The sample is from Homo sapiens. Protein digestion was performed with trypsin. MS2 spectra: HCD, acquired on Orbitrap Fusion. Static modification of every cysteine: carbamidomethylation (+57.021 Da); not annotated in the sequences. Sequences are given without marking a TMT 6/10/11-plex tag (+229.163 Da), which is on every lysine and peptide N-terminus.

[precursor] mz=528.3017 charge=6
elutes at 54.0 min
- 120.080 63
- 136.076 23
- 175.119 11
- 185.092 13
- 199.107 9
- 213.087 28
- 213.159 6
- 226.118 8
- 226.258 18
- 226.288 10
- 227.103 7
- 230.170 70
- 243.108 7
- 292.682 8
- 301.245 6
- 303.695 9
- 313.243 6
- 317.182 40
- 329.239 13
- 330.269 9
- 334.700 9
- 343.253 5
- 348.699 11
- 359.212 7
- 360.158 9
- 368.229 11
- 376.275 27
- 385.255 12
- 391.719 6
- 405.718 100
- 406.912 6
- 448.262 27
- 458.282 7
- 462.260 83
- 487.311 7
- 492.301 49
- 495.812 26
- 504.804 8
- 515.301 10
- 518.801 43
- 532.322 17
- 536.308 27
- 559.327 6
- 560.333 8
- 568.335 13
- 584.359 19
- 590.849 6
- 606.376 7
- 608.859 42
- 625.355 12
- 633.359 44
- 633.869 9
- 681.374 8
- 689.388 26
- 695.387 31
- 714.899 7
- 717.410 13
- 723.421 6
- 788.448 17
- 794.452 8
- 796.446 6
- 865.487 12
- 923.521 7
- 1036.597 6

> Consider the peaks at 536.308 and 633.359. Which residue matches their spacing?
Observed 97.051, residue mass 97.053, matched to proline (P).

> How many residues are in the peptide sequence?
21 residues long.

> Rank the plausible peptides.
- IDTHNIIVNQLVFPDPEKPCK (high, 99%)

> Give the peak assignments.
120.080 Imm-F, 185.092 PD-CO internal, 199.107 PE-CO internal, 213.087 PD internal, 213.159 IV internal, 227.103 PE internal, 230.170 intact tag, 243.108 NQ internal, 317.182 y3++, 343.253 b1, 348.699 b4++, 360.158 FPD internal, 376.275 y1, 405.718 b5++, 458.282 b2, 462.260 b6++, 487.311 EK internal, 495.812 y4++, 518.801 b7++, 536.308 y2, 559.327 b3, 560.333 y5++, 568.335 b8++, 584.359 PEK internal, 608.859 y6++, 625.355 b9++, 633.359 y3, 689.388 b10++, 714.899 y8++, 923.521 b6, 1036.597 b7

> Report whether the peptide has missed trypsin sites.
No, none.

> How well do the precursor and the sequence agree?
Error -0.2 ppm vs. calculated m/z 528.3018.

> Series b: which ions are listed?
b1, b2, b3, b4, b5, b6, b7, b8, b9 and b10.

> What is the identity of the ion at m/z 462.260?
For m/z 462.260, the assignment is b6++: the first 6 residues (IDTHNI), charge 2+.